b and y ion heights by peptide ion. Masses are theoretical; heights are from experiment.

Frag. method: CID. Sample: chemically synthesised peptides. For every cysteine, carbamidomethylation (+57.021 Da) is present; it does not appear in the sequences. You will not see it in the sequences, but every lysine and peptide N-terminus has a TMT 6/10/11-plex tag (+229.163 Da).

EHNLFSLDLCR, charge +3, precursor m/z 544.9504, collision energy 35
248.639,"34" (b2 2+)
305.661,"685" (b3 2+)
335.150,"34" (y2)
338.676,"11" (y5 2+)
359.213,"22" (b1)
362.203,"999" (b4 2+)
435.737,"370" (b5 2+)
448.234,"123" (y3)
455.726,"45" (y7 2+)
479.253,"202" (b6 2+)
496.272,"168" (b2)
512.268,"22" (y8 2+)
563.261,"270" (y4)
569.290,"11" (y9 2+)
593.309,"370" (b8 2+)
610.315,"79" (b3)
637.819,"11" (y10 2+)
649.851,"34" (b9 2+)
676.345,"180" (y5)
723.399,"79" (b4)
729.866,"22" (b10 2+)
763.377,"505" (y6)
870.467,"22" (b5)
910.445,"370" (y7)
1023.529,"22" (y8)

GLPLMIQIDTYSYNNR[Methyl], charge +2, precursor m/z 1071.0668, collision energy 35
400.276,"430" (b2)
417.220,"10" (y3)
497.328,"50" (b3)
580.284,"30" (y4)
610.413,"280" (b4)
644.302,"10" (y10 2+)
667.316,"150" (y5)
700.844,"30" (y11 2+)
741.453,"519" (b5)
830.379,"110" (y6)
854.537,"410" (b6)
871.433,"120" (y14 2+)
927.975,"70" (y15 2+)
931.427,"999" (y7)
982.596,"400" (b7)
1046.454,"340" (y8)
1095.680,"190" (b8)
1159.538,"220" (y9)
1210.707,"649" (b9)
1287.596,"360" (y10)
1311.754,"70" (b10)
1400.680,"330" (y11)
1474.818,"60" (b11)
1531.721,"170" (y12)
1561.850,"40" (b12)
1644.805,"40" (y13)
1724.913,"60" (b13)
1741.858,"539" (y14)
1838.956,"20" (b14)
1854.942,"10" (y15)
1952.999,"70" (b15)

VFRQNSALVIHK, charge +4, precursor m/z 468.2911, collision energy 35
257.171,"300" (y2 2+)
313.713,"70" (y3 2+)
316.708,"20" (b3 2+)
376.276,"310" (y1)
437.758,"20" (b5 2+)
455.308,"80" (y6 2+)
481.274,"10" (b6 2+)
498.824,"60" (y7 2+)
513.335,"300" (y2)
514.642,"90" (y11 3+)
516.793,"70" (b7 2+)
555.845,"10" (y8 2+)
573.335,"519" (b8 2+)
622.869,"999" (b9 2+)
626.419,"40" (y3)
679.411,"460" (b10 2+)
1244.731,"10" (b9)

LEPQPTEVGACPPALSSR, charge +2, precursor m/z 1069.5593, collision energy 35
343.254,"160" (b1)
349.183,"30" (y3)
462.267,"20" (y4)
472.297,"699" (b2)
569.350,"40" (b3)
630.357,"60" (y6)
697.408,"380" (b4)
721.359,"20" (y14 2+)
727.410,"549" (y7)
785.388,"10" (y15 2+)
833.914,"50" (y16 2+)
887.440,"170" (y8)
895.509,"60" (b6)
958.477,"60" (y9)
1015.499,"470" (y10)
1024.551,"290" (b7)
1114.567,"380" (y11)
1123.620,"230" (b8)
1180.641,"80" (b9)
1243.610,"80" (y12)
1251.678,"110" (b10)
1344.658,"50" (y13)
1411.709,"360" (b11)
1441.710,"609" (y14)
1569.769,"20" (y15)
1666.822,"999" (y16)
1676.852,"30" (b14)
1789.936,"30" (b15)
1795.864,"120" (y17)
1964.000,"30" (b17)

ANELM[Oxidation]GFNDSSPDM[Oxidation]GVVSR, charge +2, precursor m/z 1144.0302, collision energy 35
415.250,"45" (b2)
517.309,"45" (y5)
544.293,"272" (b3)
657.377,"227" (b4)
664.345,"590" (y6)
804.412,"136" (b5)
876.424,"272" (y8)
963.456,"91" (y9)
1008.502,"91" (b7)
1050.488,"999" (y10)
1122.545,"136" (b8)
1165.515,"91" (y11)
1237.572,"954" (b9)
1279.558,"136" (y12)
1324.604,"91" (b10)
1411.636,"136" (b11)
1483.648,"182" (y14)
1623.716,"500" (b13)
1630.684,"45" (y15)

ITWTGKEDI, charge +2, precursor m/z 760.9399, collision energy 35
343.254,"70" (b1)
444.302,"50" (b2)
573.358,"60" (b6 2+)
630.381,"50" (b3)
637.879,"130" (b7 2+)
695.393,"999" (b8 2+)
731.429,"40" (b4)
733.429,"20" (y4)
790.451,"70" (y5)
891.498,"90" (y6)
1077.578,"70" (y7)
1178.625,"180" (y8)